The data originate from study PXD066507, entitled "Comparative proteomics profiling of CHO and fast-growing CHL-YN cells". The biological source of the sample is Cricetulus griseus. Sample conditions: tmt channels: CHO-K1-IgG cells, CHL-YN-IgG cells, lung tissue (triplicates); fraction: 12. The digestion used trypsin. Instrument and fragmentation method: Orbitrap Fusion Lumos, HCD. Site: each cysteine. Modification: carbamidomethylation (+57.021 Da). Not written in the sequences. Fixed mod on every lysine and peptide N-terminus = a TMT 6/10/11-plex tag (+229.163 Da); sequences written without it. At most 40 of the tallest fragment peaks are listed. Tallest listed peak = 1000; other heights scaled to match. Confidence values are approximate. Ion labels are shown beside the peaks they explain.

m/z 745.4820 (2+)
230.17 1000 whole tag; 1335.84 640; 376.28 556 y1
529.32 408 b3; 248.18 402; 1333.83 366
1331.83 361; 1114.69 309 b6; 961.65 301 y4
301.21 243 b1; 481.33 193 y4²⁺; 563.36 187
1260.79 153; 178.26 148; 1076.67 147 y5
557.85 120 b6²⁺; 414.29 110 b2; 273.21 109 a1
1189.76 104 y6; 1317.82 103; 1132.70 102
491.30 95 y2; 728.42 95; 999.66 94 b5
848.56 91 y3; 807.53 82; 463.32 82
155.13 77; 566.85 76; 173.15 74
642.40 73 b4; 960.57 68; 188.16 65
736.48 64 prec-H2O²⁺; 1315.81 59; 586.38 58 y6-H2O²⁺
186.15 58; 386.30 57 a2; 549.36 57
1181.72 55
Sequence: AIDLKDK
Confidence: 99%
Calculated monoisotopic mass: 1488.9484 Da | Mass error: +0.7 ppm | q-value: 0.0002